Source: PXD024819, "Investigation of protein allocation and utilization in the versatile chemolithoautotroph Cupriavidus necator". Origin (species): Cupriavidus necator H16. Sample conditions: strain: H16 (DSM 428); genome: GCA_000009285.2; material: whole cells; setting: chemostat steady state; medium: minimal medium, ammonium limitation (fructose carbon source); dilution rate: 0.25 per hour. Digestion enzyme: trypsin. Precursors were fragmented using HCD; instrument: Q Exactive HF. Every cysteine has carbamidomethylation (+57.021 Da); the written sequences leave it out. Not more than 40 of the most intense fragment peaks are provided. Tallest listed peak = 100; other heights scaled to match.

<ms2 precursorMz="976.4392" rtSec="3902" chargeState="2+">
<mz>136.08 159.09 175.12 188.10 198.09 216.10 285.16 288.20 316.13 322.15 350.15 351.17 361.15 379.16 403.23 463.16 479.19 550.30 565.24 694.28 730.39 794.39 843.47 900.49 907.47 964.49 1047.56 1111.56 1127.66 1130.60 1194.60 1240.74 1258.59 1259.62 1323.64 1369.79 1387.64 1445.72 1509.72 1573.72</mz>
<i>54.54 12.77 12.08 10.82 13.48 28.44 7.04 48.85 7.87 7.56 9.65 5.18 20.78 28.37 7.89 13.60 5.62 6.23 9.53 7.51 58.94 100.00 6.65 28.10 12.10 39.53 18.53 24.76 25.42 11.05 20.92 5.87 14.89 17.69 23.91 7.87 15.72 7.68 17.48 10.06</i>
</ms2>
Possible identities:
1. NTYWEM(ox)FGLPM(ox)FDLR - almost certain, 99%
Mods: oxidation on M6 and oxidation on M11
Matched intensity: 89%
Bond coverage: 12 of 14
Measured neutral mass: 1950.864 Da
Order taken from the database: N1-T2, P10-M11
Fragment matches:
- Y immonium, 136.08
- W immonium, 159.09
- y1+, 175.12
- a2+, 188.10
- b2-H2O+, 198.09
- b2+, 216.10
- y2+, 288.20
- int(WE), 316.13
- int(YW-CO), 322.15
- int(YW), 350.15
- a3+, 351.17
- b3-H2O+, 361.15
- b3+, 379.16
- y3+, 403.23
- int(WEM(ox)), 463.16
- int(YWE), 479.19
- y4+, 550.30
- b4+, 565.24
- b5+, 694.28
- y6-CH4SO+, 730.39
- y6+, 794.39
- y7-CH4SO+, 843.47
- y8-CH4SO+, 900.49
- y7+, 907.47
- y8+, 964.49
- y9-CH4SO+, 1047.56
- y9+, 1111.56
- y10-CH4SO+, 1194.60
- y10+, 1258.59
- y11-CH4SO+, 1323.64
- y11+, 1387.64
- y12-CH4SO+, 1509.72
- y12+, 1573.72